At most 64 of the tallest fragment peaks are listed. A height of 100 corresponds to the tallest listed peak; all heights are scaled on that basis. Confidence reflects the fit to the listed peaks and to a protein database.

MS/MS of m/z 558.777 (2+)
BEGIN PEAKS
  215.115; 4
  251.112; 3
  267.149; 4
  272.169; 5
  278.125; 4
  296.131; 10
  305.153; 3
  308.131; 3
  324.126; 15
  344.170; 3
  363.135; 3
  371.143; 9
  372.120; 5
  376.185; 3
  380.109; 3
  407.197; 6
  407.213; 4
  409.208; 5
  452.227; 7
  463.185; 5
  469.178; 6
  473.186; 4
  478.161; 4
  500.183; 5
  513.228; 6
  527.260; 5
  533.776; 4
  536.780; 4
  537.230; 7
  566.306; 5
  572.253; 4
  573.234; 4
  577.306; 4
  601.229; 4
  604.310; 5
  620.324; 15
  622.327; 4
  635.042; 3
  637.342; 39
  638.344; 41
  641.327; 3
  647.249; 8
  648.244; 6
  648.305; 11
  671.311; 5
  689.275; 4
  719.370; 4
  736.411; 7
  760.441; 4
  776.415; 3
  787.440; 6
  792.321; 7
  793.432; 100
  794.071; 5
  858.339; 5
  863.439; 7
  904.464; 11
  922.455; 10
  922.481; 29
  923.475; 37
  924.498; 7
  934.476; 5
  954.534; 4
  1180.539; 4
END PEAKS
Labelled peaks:
637.34: y5
736.41: y6
793.43: y7
922.48: y8
324.13: b2
648.31: b6
452.23: y3-NH3
904.46: y8-H2O
363.14: b3-H2O
296.13: a2
Candidate: [+57.0215]-HEGVPAFFR (likely); H[+57.0215]EGVPAFFR (unlikely)
The doubt is over which residue is modified.
Species: Mus musculus

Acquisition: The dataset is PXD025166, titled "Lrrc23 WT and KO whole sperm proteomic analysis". The sample comes from Mus musculus. Sample conditions: material: sperm; genotype: wild type; extract: urea lysate, trypsin digest. Digestion of the proteins employed trypsin. The mass spectrometer was timsTOF Pro.